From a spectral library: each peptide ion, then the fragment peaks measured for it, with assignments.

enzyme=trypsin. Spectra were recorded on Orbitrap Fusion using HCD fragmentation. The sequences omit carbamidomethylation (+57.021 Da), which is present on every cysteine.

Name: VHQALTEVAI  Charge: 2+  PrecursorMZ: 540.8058
120.081 15
129.102 12
130.086 3
132.102 41 y(1)
136.076 10
143.118 7 int VA-28
147.113 8
157.097 4
157.133 18
171.112 8 int VA
173.128 9
173.388 7
175.119 8
185.128 4 y(2)-18
187.108 3
187.144 4 int LT-28
191.118 5
199.180 4
200.103 3 int QA
200.139 4
201.123 8 int EV-28
203.139 64 y(2)
213.087 4 int TE-18
215.138 5 int LT
219.113 7
221.128 5
229.118 4 int EV
231.097 7 int TE
235.119 5
237.134 14 b(2)
313.186 3 int QAL
316.679 5 b(6)-18^2
325.685 4 b(6)^2
365.193 18 b(3)
372.195 4
376.207 7
381.201 23 b(7)-18^2
390.206 19 b(7)^2
425.743 5
436.230 14 b(4)
438.745 4
439.741 7 b(8)^2
450.245 4 int HQAL
453.745 3
549.314 27 b(5)
563.290 5
632.352 18 b(6)-18
650.360 18 b(6)
658.366 5
661.338 4
676.376 7
735.380 3
751.397 6
761.394 41 b(7)-18
765.391 3
779.320 4
779.403 100 b(7)
827.501 3
850.478 4 a(8)
860.462 6 b(8)-18
864.465 4
878.473 38 b(8)
881.484 3
949.506 15 b(9)
Est. probability: 0.99

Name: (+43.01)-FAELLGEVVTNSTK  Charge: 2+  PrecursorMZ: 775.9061
120.081 19 Imm-F
136.075 15
138.055 10
155.082 10
163.087 14 a(1)
173.388 37
191.082 14 b(1)
195.116 49
201.087 17
204.086 20
209.132 10
214.458 10
215.138 11
219.114 9
228.213 8
233.132 10
245.132 26
251.067 23
262.118 46 b(2)
275.739 9
305.469 9
324.755 9
337.195 9
348.155 25
391.161 100 b(3)
414.070 8
421.959 8
429.537 8
430.132 8
449.235 14 y(4)
504.245 37 b(4)
526.721 9
533.535 9
550.283 23 y(5)
597.773 8
611.144 8
617.330 11 b(5)
649.350 15 y(6)
652.422 8
672.611 9
689.080 8
690.933 8
705.082 10
749.429 14
810.811 8
851.026 9
869.212 9
934.483 64 y(9)
971.528 9
1047.565 28 y(10)
1056.357 8
1068.819 9
1127.257 8
1132.260 8
1160.657 14 y(11)
1188.612 9
1193.364 8
1232.993 9
1307.538 11
1365.796 10
1386.049 9
1398.473 9
1418.320 13
1421.408 9
Est. probability: 0.90

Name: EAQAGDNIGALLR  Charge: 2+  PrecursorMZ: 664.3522
120.081 74
129.066 15
129.102 87
130.086 24
136.076 100
138.055 15
143.118 14
147.113 47
149.567 14
155.081 29
166.086 18
167.081 19
169.097 17
169.133 17
171.113 15
173.092 19 a(2)
173.128 27
173.392 14
175.119 62 y(1)
183.076 28 b(2)-18
183.112 17
185.164 22
187.108 18
187.144 33
197.129 21
199.181 54
200.103 38
201.123 30
207.112 15
215.139 31
218.150 16
226.118 25
227.175 20
228.134 24
231.097 16
235.108 15
242.149 14 int IGA
243.133 25
249.123 16
258.144 15
260.197 20
263.139 21
271.139 18 int AQA
271.176 35 y(2)-17
280.165 18
288.203 19 y(2)
294.182 15
311.135 63 b(3)-18
504.230 17
529.345 57 y(5)
541.332 23
555.304 27 y(11)-18^2
577.356 25
577.857 38
642.430 15 y(6)
709.423 32
756.474 14 y(7)
757.479 19
759.389 17
792.399 21
871.499 27 y(8)
928.521 91 y(9)
957.531 40
999.559 77 y(10)
Est. probability: 0.99